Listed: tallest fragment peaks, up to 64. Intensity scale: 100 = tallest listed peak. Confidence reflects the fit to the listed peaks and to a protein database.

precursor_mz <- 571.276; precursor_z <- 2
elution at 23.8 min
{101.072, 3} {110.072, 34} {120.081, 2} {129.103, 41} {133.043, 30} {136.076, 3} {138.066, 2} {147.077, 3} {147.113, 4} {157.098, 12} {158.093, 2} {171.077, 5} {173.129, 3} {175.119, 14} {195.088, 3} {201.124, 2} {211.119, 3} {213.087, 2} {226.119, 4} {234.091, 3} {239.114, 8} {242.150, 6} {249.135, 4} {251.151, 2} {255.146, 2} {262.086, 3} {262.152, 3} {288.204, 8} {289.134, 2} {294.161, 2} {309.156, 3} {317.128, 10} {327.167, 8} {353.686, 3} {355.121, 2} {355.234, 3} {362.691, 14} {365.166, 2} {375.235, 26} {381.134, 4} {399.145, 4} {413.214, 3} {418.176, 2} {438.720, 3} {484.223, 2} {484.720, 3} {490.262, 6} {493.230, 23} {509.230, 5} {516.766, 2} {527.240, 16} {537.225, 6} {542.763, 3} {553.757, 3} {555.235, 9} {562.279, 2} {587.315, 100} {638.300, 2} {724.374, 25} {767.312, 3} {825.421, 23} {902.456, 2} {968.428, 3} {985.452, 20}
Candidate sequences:
  GVC[Carbamidomethyl]THPDLSR, 0.99
Modifications: carbamidomethylation on C3
Chemical formula: C46H76N16O16S
Explained intensity: 84%
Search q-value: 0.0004
Termini: one end was not made by the enzyme
Interpreted peaks: 110.072 -> imm H, 129.103 -> a2, 133.043 -> imm C(cam), 157.098 -> b2, 158.093 -> y1-NH3, 173.129 -> int LS-CO, 175.119 -> y1, 201.124 -> int LS, 211.119 -> int TH-CO, 213.087 -> int PD, 234.091 -> int C[Carbamidomethyl]T-CO, 239.114 -> int TH, 262.086 -> int C[Carbamidomethyl]T, 262.152 -> y2, 289.134 -> a3, 294.161 -> y5²⁺, 317.128 -> b3, 353.686 -> y6-H2O²⁺, 362.691 -> y6²⁺, 375.235 -> y3, 381.134 -> int C[Carbamidomethyl]TH-H2O, 399.145 -> int C[Carbamidomethyl]TH, 413.214 -> y7²⁺, 418.176 -> b4, 484.223 -> b9²⁺, 484.720 -> y8-NH3²⁺, 490.262 -> y4, 493.230 -> y8²⁺, 527.240 -> a5, 537.225 -> b5-H2O, 542.763 -> y9²⁺, 555.235 -> b5, 587.315 -> y5, 724.374 -> y6, 767.312 -> b7, 825.421 -> y7, 968.428 -> y8-NH3, 985.452 -> y8

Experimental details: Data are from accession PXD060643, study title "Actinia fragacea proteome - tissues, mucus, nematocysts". The sample material stems from Actinia fragacea. Conditions of this sample: extract: SDT buffer protein extract, trypsin digest. Digest: trypsin. These are HCD spectra acquired on Q Exactive HF.